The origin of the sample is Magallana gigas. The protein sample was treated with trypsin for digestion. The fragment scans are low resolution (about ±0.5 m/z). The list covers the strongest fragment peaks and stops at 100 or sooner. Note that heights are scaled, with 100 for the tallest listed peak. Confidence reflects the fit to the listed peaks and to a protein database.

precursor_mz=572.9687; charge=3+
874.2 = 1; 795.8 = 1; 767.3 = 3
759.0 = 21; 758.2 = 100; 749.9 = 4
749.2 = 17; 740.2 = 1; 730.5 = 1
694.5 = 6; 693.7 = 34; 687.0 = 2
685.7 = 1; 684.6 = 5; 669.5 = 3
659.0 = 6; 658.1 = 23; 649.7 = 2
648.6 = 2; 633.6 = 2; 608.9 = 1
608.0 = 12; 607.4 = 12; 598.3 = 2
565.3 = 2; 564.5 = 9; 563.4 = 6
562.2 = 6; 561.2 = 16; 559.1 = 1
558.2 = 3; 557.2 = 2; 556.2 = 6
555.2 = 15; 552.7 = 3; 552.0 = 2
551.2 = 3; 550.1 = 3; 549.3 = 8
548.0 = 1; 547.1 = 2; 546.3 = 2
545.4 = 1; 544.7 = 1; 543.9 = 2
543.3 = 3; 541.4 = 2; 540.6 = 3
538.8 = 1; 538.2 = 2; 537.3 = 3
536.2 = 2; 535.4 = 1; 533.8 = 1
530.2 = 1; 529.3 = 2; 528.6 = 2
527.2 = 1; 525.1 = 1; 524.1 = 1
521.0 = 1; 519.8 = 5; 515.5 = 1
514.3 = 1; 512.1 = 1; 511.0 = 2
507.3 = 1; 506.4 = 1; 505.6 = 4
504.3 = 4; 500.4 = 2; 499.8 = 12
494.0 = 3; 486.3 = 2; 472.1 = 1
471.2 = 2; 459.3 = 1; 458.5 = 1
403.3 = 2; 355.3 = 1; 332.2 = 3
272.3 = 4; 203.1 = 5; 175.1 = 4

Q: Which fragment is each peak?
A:
669.5 y6
607.4 y12++
658.1 y13++
693.7 y14++
758.2 y15++
203.1 b2
332.2 b3
504.3 b5
561.2 b6
555.2 y5-NH3
749.2 y15-H2O++
499.8 y15-H2O+++
564.5 b12-H2O++
175.1 a2
556.2 y5-NH3 13C
562.2 b6 13C

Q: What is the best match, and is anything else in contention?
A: {"AMEATGSQSGKPSKPIK": "99%"}

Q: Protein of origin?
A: Peptidyl-prolyl cis-trans isomerase (Q5QGY8), residues 141 to 157 (not unique: other genes encoding it, 4).

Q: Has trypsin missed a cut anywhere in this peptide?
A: There are none.

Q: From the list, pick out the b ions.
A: b2, b3, b5 and b6.

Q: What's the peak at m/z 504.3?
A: The peak at m/z 504.3 is b5: the first 5 residues (AMEAT), charge 1+.